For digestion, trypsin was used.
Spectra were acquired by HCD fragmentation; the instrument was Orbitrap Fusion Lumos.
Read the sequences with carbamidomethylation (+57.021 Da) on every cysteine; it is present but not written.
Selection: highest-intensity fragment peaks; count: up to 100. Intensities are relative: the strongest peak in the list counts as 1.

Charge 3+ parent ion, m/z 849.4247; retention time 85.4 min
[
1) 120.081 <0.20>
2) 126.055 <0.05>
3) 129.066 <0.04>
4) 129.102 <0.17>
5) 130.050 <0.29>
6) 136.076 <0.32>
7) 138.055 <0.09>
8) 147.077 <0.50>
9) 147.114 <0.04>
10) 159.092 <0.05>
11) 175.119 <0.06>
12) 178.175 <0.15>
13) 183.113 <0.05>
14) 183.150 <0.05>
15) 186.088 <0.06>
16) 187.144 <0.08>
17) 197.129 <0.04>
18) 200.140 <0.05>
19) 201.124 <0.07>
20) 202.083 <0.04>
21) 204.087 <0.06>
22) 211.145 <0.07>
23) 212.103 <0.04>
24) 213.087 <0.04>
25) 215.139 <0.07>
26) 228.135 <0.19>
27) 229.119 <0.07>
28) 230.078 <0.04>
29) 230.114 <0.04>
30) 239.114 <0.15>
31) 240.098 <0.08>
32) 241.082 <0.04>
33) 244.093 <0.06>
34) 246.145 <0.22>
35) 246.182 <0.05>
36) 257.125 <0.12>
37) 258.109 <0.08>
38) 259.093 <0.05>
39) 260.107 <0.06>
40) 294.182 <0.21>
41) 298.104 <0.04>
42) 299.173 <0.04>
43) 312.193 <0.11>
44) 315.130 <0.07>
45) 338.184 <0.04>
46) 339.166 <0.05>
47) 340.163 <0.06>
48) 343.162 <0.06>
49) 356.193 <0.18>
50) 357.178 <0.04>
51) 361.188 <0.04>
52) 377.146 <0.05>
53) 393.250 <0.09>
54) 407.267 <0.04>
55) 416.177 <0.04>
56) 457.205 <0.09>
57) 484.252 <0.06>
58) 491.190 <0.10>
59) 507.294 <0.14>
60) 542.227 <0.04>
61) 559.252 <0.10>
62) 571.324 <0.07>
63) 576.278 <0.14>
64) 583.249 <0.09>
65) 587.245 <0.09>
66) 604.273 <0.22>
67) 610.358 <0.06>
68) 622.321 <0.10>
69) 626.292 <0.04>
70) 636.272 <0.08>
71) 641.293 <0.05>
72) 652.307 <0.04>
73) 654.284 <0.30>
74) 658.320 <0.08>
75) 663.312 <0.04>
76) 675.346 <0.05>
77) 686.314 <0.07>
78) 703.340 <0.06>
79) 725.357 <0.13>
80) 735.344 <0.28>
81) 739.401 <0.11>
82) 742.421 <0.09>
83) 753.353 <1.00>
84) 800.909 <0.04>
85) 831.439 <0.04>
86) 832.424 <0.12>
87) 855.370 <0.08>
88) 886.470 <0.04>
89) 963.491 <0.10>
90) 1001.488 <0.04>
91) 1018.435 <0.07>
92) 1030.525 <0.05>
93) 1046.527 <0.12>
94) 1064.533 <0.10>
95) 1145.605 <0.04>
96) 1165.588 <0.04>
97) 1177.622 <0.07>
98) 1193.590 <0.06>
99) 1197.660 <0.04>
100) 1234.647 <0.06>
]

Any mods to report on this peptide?
Nope.

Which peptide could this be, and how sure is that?
THTQDAVPLTLGQEFSGYVQQVQ, probability 99%

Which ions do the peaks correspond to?
147.08 is y1, 246.15 is y2, 239.11 is b2, 340.16 is b3, 583.25 is b5, 654.28 is b6, 753.35 is b7, 963.49 is b9, 1064.53 is b10, 1177.62 is b11, 1234.65 is b12, 129.07 is y1-18, 130.05 is y1-17, 228.14 is y2-18, 229.12 is y2-17, 356.19 is y3-18, 357.18 is y3-17, 484.25 is y4-18, 636.27 is b6-18, 735.34 is b7-18, 1046.53 is b10-18, 626.29 is a6, 725.36 is a7, 183.15 is internal PL-28, 186.09 is internal GQ, 187.14 is internal LT-28, 197.13 is internal VP, 211.15 is internal PL, 212.10 is internal TQ-18, 215.14 is internal LT, 230.11 is internal TQ, 240.10 is internal QE-18, 244.09 is internal QD, 257.13 is internal QQ, 258.11 is internal QE, 294.18 is internal PLT-18, 299.17 is internal LGQ, 312.19 is internal PLT, 315.13 is internal QDA, 416.18 is internal TQDA, 610.36 is internal PLTLGQ, 120.08 is imm. F, 136.08 is imm. Y

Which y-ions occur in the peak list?
y1 and y2.

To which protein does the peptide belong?
Fumarate hydratase, mitochondrial (Fh, P97807, Mus musculus), residues 231 to 253.